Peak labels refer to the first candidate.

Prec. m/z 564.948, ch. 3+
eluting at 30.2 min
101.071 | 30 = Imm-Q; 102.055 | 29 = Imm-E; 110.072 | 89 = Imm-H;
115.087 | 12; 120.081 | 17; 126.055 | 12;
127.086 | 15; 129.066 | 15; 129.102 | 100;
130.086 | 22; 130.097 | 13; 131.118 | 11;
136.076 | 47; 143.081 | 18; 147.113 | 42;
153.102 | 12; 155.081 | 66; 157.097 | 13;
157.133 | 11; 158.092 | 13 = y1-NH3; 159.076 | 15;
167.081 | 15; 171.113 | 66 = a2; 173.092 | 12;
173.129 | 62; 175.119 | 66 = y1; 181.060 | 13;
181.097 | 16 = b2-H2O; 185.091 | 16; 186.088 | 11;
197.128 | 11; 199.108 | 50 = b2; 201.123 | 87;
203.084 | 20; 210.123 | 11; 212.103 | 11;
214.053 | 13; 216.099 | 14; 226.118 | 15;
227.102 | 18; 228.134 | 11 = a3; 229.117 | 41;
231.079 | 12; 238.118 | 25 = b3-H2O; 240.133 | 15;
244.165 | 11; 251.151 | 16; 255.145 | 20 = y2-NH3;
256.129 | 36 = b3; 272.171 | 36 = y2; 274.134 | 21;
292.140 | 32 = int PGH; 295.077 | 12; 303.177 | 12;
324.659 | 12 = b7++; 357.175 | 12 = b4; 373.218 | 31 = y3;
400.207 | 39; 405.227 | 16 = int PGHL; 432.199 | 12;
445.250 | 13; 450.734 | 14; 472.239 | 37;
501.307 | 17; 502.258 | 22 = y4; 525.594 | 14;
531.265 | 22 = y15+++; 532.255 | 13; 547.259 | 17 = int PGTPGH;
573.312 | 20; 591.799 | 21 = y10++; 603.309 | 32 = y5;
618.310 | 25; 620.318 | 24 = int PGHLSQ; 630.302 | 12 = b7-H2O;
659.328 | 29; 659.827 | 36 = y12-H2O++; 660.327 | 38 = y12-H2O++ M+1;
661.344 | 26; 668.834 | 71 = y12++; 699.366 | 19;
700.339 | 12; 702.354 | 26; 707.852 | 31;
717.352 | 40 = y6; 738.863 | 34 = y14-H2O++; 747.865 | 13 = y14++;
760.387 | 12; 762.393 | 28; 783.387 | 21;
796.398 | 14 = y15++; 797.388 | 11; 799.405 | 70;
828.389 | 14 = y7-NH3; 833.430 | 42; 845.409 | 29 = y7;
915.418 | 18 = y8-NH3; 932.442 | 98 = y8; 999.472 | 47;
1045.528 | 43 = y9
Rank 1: TPGTPGHLSQNTETPR (99%)
Molecular formula: C70H113N23O26; Intensity explained: 44%; Cleavages seen: 14 of 15; Protein match: LD43724p (Mink, Q9VC08); Residues the ladder does not order: P5-G6

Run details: Sampled organism(s): Drosophila melanogaster. Proteolytic enzyme: trypsin. For these measurements the instrument was Q Exactive and fragmentation was done by HCD.